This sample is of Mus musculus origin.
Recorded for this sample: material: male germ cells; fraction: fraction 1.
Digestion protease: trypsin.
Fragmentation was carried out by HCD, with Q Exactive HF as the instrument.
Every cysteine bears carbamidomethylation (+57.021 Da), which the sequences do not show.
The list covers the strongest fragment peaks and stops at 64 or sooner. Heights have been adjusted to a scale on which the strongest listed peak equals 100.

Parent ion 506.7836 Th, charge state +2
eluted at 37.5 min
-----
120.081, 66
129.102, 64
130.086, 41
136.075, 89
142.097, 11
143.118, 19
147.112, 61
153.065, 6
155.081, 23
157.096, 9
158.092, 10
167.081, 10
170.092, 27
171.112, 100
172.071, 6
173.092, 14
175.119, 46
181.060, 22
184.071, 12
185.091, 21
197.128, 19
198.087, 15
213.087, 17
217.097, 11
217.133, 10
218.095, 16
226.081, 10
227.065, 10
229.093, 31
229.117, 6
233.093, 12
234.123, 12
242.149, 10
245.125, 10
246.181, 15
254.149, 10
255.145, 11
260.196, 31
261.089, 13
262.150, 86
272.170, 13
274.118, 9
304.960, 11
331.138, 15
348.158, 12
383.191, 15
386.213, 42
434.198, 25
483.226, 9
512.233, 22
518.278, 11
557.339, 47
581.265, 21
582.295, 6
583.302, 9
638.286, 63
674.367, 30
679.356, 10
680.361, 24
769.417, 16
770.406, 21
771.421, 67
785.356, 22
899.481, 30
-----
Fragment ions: y1 = 147.112, y2 = 260.196, y4 = 518.278, y6 = 674.367, y7 = 771.421, y7(2+) = 386.213, y9 = 899.481, b2 = 171.112, b3 = 242.149, y1-H2O = 129.102, y1-NH3 = 130.086, a2 = 143.118, int. PGV = 254.149, int. PGVE = 383.191, int. PGVEE = 512.233
Top candidate: IGAPGVEEIK
Estimated probability: 99%
Mods: none
Chemical formula: C45H77N11O15
Monoisotopic mass: 1011.5601 Da
Mass error: -7.3 ppm
Intensity explained: 35%
Bond coverage: 7 of 9
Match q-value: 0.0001
Order taken from the database: G5-V6